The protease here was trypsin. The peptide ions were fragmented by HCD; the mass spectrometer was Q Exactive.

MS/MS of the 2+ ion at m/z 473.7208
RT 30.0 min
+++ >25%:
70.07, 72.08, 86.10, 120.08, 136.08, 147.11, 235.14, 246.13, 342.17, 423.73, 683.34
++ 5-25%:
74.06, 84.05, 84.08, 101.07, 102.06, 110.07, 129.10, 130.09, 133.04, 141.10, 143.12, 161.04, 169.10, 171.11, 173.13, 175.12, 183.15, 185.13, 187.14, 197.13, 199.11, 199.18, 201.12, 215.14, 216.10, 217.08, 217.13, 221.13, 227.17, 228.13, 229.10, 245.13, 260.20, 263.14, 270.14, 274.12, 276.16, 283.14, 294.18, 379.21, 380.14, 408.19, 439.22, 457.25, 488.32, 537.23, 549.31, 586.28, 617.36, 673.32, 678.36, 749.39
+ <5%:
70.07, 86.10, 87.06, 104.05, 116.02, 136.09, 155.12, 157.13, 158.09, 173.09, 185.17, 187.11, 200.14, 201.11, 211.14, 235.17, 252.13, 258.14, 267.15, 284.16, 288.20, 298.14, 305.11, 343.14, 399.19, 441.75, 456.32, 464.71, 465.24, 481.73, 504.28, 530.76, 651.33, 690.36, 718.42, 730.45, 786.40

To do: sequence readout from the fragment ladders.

The 2+ precursor at m/z 473.7208 corresponds to a neutral mass of 945.427 Da.

y ions read from the C-terminal end; the starting point is water plus a proton (19.018):
y1 147.11: +128.09 = K
y2 276.16: +129.05 = E
y3 439.22: +163.06 = Y
y5 673.32: +234.10 = tentatively A + Y, or F + S, or H + P, order unknown
y6 786.40: +113.08 = L/I
Between the last y ion and the whole peptide (MH+): 160.03 = C(+57.02)

Partial sequence: C[Carbamidomethyl]L[234.10]YEK. Leu and Ile weigh the same, so both are written L.

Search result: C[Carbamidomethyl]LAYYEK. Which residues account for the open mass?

The gap of 234.10 is AY, calculated 234.100.
Its calculated mass is 945.427 Da, and the precursor gives 945.427.

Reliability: 95%
Matched peaks: 147.11 y1 | 276.16 y2 | 439.22 y3 | 673.32 y5 | 786.40 y6 | 274.12 b2 | 129.10 y1-18 | 130.09 y1-17 | 258.14 y2-18 | 133.04 a1 | 246.13 a2 | 464.71 parent-18^2+ | 84.05 immonium E-18 | 84.08 immonium K-17 | 86.10 immonium L/I | 102.06 immonium E | 136.08 immonium Y